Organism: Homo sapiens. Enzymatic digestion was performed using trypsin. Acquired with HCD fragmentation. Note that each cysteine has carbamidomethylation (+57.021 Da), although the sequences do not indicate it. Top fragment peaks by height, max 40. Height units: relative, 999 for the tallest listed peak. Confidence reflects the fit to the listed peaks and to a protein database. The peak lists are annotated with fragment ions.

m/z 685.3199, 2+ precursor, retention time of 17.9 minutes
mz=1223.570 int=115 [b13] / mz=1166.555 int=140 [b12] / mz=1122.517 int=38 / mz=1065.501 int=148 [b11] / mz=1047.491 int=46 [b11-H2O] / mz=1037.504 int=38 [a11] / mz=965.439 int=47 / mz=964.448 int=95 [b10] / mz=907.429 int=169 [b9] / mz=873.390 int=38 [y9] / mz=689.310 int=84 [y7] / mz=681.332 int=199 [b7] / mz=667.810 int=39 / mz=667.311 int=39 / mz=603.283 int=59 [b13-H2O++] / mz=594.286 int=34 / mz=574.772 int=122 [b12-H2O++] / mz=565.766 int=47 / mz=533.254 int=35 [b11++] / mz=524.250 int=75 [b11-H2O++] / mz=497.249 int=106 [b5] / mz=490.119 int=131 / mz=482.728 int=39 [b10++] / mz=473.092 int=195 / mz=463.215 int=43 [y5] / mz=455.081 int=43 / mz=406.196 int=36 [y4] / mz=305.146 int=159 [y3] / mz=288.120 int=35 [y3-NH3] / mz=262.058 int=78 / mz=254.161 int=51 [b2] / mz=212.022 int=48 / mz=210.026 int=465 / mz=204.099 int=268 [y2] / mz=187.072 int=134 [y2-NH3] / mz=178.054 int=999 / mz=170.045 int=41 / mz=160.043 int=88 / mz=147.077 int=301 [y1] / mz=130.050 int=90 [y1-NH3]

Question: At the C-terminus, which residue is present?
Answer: Q, glutamine.

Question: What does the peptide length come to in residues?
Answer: It contains 14 residues.

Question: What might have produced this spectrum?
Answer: RPGGEPSPEGTTGQ
Chance of being right: 99%

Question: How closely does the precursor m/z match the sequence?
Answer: Calculated m/z: 685.3208; error: -1.3 ppm.

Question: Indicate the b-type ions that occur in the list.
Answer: b2, b5, b7, b9, b10, b11, b12 and b13.

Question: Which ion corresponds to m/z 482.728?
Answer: The peak at m/z 482.728 is b10++: the first 10 residues (RPGGEPSPEG), charge 2+.